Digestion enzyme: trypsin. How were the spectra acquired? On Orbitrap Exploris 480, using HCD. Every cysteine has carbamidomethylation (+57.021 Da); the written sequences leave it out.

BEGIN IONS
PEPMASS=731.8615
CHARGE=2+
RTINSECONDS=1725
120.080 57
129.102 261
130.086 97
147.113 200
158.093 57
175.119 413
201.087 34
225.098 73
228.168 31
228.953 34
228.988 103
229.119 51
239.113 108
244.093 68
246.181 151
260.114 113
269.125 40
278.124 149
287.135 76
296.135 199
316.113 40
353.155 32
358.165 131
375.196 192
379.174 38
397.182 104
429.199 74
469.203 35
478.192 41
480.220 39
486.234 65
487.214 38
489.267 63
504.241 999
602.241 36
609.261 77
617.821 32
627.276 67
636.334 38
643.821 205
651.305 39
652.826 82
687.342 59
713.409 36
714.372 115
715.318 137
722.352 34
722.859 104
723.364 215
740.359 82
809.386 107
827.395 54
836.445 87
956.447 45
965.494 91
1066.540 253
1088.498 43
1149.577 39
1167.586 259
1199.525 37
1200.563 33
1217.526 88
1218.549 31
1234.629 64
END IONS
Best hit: ASHTTEISFNEVK [99%]
Chemical formula: C63H99N17O23; Mass error: -1.0 ppm; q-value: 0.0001; Observed mass: 1461.708 Da
Ion assignments: imm F (120.080), y1-18 (129.102), y1-17 (130.086), y1 (147.113), internal SH (225.098), y2-18 (228.168), internal EV (229.119), internal HT (239.113), internal NE (244.093), y2 (246.181), b3-18 (278.124), b3 (296.135), b4-18 (379.174), b4 (397.182), internal HTTE (469.203), internal SFNE (478.192), b5-18 (480.220), y4 (489.267), b6-18 (609.261), b6 (627.276), y5 (636.334), y11-18^2 (643.821), y11^2 (652.826), y12-18^2 (687.342), b7-18 (722.352), parent-18^2 (722.859), y6 (723.364), b7 (740.359), b8-18 (809.386), b8 (827.395), y7 (836.445), b9-18 (956.447), y8 (965.494), y9 (1066.540), b10 (1088.498), y10-18 (1149.577), y10 (1167.586), b11-18 (1199.525)